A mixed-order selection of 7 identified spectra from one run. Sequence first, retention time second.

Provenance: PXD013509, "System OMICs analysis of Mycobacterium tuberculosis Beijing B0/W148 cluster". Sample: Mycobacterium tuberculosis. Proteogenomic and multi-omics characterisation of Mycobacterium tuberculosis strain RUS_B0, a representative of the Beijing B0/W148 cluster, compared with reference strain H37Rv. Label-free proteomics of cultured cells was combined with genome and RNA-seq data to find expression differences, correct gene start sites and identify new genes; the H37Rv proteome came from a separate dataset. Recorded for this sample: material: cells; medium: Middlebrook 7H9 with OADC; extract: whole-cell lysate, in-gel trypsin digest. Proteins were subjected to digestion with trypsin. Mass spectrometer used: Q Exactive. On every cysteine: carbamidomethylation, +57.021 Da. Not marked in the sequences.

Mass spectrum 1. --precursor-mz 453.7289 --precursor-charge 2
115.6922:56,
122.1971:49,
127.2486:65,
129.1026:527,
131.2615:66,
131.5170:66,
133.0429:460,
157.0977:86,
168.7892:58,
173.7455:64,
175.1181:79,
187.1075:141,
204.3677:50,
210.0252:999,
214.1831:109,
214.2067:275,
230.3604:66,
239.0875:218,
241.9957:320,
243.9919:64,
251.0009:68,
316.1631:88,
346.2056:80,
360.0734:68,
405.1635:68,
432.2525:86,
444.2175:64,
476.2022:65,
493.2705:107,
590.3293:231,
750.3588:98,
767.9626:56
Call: GVCPFAQK, probability 99%
Matched peaks: 129.10 [a2] | 133.04 [Imm-C(cam)] | 590.33 [y5] | 493.27 [y4] | 750.36 [y6] | 316.16 [int(PFA)] | 157.10 [b2] | 346.21 [y3]
Retention time: 21.0 min

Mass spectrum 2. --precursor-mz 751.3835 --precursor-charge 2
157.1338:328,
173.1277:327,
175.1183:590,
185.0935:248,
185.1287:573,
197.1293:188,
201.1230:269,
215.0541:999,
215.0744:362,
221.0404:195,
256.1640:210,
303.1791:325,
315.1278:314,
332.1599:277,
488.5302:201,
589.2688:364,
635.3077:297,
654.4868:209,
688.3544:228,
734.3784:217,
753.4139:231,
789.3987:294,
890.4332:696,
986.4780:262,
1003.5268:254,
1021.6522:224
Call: ALADQLTTVGNDAGR, probability 99%
Matched peaks: 890.43 [y9] | 175.12 [y1] | 185.13 [b2] | 589.27 [y6] | 157.13 [a2] | 173.13 [int(TV-CO)] | 303.18 [y3] | 315.13 [int(ADQ)] | 789.40 [y8] | 201.12 [int(TV)] | 986.48 [y10-NH3] | 1003.53 [y10] | 256.16 [b3]
Retention time: 40.1 min

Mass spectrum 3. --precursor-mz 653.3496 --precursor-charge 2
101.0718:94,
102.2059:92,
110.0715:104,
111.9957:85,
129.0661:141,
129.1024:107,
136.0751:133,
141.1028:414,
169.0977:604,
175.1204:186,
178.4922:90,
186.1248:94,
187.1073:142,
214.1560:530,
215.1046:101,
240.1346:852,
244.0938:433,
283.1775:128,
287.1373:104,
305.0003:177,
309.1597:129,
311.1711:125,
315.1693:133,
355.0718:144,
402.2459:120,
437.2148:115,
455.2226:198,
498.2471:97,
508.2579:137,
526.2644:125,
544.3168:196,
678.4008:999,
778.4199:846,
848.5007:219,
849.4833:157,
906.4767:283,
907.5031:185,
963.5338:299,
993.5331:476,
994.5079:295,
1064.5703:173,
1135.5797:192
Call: GADVDGIPVHAVR, probability 99%
Matched peaks: 678.40 [y6] | 244.09 [b3] | 963.53 [y9] | 848.50 [y8] | 175.12 [y1] | 129.07 [b2] | 110.07 [Imm-H] | 101.07 [a2]
Retention time: 27.9 min

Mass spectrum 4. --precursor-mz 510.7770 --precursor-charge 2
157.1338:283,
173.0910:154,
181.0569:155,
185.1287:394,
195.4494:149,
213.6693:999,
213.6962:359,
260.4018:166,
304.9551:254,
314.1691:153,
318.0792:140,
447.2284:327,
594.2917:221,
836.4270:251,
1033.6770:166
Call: LAELFGSQR, probability 99%
Matched peaks: 185.13 [b2] | 447.23 [y4] | 157.13 [a2] | 836.43 [y7] | 594.29 [y5] | 314.17 [b3]
Retention time: 39.4 min

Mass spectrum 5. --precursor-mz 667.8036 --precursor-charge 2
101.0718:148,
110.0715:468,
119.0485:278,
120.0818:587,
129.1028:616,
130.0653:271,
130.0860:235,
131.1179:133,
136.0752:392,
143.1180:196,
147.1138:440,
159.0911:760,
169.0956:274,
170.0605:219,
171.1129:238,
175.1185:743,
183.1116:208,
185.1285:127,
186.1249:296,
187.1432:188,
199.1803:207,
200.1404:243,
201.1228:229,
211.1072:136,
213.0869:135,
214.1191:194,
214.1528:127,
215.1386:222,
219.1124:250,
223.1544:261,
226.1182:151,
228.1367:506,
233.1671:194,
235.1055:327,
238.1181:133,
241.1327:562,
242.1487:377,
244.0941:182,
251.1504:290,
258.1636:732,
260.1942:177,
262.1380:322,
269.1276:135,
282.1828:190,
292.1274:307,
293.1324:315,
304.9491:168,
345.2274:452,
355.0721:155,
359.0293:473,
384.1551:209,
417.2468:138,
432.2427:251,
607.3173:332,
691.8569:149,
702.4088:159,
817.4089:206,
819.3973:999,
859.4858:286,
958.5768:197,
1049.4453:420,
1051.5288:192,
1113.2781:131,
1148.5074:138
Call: WVDDPDFDLGR, probability 99%
Matched peaks: 819.40 [y7] | 159.09 [Imm-W] | 175.12 [y1] | 258.16 [a2] | 120.08 [Imm-F] | 345.23 [y3] | 1049.45 [y9] | 607.32 [y5] | 1148.51 [y10]
Retention time: 49.7 min

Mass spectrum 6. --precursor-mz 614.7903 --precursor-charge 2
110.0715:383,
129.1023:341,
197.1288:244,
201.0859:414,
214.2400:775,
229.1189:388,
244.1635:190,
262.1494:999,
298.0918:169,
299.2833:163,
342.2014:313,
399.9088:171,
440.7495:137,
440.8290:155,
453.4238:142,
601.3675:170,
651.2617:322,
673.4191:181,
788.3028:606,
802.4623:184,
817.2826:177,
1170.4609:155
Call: IDLVHCNDSR, probability 99%
Matched peaks: 262.15 [y2] | 788.30 [y6] | 229.12 [b2] | 110.07 [Imm-H] | 651.26 [y5] | 342.20 [b3]
Retention time: 18.9 min

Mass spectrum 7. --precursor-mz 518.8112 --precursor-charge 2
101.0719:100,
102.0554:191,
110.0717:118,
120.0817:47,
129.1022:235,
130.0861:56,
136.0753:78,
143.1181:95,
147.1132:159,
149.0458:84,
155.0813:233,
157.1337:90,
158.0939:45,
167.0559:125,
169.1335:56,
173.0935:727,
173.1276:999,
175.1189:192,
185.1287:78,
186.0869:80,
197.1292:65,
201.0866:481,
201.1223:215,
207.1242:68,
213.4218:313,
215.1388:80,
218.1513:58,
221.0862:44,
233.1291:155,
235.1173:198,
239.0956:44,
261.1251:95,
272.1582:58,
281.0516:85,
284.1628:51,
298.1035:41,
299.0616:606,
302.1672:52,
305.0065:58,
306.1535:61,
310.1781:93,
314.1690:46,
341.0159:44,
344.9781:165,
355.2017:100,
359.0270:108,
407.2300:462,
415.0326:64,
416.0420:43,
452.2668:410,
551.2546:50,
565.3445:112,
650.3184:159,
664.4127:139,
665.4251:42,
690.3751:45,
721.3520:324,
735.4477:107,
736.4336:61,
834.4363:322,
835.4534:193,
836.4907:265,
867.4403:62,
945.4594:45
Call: TVTAVLPHAK, probability 99%
Matched peaks: 173.13 [a2] | 452.27 [y4] | 836.49 [y8] | 129.10 [y1-H2O] | 201.12 [b2] | 147.11 [y1] | 664.41 [y6] | 110.07 [Imm-H] | 565.34 [y5] | 735.45 [y7] | 355.20 [b4-H2O] | 306.15 [int(PHA)] | 218.15 [y2] | 272.16 [int(VTA)] | 130.09 [y1-NH3] | 302.17 [b3] | 284.16 [b3-H2O]
Likely co-fragmented peptide: AELANEPYK [z=2] - 201.09 [b2] | 310.18 [y2] | 314.17 [b3] | 407.23 [y3] | 721.35 [y6] | 834.44 [y7]
Retention time: 18.6 min